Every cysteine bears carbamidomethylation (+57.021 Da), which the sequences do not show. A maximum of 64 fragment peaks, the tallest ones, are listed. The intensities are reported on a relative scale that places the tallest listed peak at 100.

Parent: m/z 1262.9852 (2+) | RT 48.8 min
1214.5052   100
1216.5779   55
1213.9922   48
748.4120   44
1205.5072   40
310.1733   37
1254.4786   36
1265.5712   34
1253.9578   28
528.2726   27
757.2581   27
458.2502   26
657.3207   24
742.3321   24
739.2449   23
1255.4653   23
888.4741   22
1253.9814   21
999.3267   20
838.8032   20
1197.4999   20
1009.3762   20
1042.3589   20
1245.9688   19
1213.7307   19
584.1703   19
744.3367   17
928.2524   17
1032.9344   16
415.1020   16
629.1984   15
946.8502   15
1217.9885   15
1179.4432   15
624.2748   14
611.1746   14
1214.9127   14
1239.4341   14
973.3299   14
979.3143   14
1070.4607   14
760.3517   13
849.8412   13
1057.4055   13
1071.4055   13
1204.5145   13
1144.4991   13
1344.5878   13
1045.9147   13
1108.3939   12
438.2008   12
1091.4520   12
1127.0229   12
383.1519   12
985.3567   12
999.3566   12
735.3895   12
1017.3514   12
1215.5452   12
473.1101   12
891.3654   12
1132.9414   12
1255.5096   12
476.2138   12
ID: ECDHSQTDS[+79.9663]LEDEEIEAFYK (good)
Modifications: phosphorylation on S9
Elemental formula: C102H150N25O46PS
Precursor mass error: -2.6 ppm
Share of listed intensity explained: 24%
Bonds covered: 6 of 19
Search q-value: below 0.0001
Taxon: Homo sapiens
Order taken from the database: E1-S5, T7-D8, S9-I15, A17-F18, Y19-K20
Fragment matches: 310.1733 (y2), 528.2726 (y4), 629.1984 (b5), 657.3207 (y5), 739.2449 (b6-H2O), 757.2581 (b6), 973.3299 (b8), 999.3566 (b16²⁺), 1042.3589 (b9-H3PO4), 1108.3939 (b18²⁺), 1213.9922 (parent-H3PO4²⁺), 1253.9814 (parent-H2O²⁺), 1254.4786 (parent-NH3²⁺)

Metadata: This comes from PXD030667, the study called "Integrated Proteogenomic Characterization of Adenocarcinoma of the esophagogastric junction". The biological material was derived from Homo sapiens. The protease here was trypsin. Source instrument: autoflex.